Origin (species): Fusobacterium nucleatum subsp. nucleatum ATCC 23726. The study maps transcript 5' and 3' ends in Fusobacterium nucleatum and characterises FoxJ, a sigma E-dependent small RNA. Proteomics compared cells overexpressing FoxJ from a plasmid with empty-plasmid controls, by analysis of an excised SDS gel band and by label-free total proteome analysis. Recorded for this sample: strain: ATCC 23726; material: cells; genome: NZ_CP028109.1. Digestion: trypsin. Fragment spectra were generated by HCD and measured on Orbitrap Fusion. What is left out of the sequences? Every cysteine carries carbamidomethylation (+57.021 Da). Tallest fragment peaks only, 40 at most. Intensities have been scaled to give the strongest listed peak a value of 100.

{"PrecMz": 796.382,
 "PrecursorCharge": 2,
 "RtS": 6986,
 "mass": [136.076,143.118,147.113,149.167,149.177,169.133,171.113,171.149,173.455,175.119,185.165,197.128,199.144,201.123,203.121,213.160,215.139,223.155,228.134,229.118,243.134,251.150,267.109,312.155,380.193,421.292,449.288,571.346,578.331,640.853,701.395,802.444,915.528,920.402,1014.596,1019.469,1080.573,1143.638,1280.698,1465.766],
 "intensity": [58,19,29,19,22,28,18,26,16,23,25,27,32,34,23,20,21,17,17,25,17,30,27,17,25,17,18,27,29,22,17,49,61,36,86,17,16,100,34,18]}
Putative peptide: KEEDFAAEVAAQING
Confidence: 0.60
Alternatives: none
Fragment assignments: 920.402 [b(8)], 1019.469 [b(9)]